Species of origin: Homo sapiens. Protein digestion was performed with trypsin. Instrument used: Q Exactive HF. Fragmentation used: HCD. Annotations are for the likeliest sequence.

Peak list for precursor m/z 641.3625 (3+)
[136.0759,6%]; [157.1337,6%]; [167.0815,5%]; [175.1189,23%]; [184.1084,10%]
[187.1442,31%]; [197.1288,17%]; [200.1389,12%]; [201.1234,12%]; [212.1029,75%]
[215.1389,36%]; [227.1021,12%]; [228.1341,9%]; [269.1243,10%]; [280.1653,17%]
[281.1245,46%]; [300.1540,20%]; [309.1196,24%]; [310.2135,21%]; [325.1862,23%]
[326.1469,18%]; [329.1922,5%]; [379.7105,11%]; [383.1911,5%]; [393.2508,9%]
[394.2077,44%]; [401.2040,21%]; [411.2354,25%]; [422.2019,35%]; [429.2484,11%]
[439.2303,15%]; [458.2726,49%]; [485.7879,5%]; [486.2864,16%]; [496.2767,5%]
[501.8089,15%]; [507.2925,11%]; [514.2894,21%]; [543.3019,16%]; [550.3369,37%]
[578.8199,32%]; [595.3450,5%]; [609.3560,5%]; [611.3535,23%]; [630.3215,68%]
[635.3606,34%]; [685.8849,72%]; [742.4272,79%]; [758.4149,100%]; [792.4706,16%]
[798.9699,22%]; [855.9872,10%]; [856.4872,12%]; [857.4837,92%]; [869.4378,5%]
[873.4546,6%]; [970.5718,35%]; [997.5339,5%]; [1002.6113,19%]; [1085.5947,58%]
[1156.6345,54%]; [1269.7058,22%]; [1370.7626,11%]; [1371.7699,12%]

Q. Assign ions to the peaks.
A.
mz,ion
175.12,y1 +R
458.27,y4 +PVS
630.32,y5 +D(cam)
758.41,y6 +K
379.71,y6^2+
857.48,y7 +V
429.25,y7^2+
970.57,y8 +I
485.79,y8^2+
1085.59,y9 +D
543.30,y9^2+
1156.63,y10 +A
578.82,y10^2+
1269.71,y11 +L
635.36,y11^2+
1370.76,y12 +T
685.88,y12^2+
742.43,y13^2+ +I
798.97,y14^2+ +I
855.99,y15^2+ +N
212.10,b3 +GGP
326.15,b4 +N
439.23,b5 +I
309.12,b4-NH3
422.20,b5-NH3
184.11,a3
411.24,a5
187.14,int(IT-CO)
197.13,int(PV)
200.14,int(NI-CO)
215.14,int(IT)
228.13,int(NI)
269.12,int(GPN)
300.15,int(LAD)
325.19,int(PNI)
401.20,int(TLAD)
856.49,y15^2+ isotope
1371.77,y12 isotope

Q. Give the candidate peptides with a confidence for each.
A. GGPNIITLADIVKD(cam)PVSR (prob. 85%); anything else (prob. 15%)

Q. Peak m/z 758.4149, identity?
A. The annotation at m/z 758.4149 is y6, which stands for the last 6 residues (KDPVSR), charge 1+.

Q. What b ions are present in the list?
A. b3, b4 and b5.

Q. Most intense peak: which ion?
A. It is y6 at m/z 758.4149: the last 6 residues (KDPVSR), charge 1+.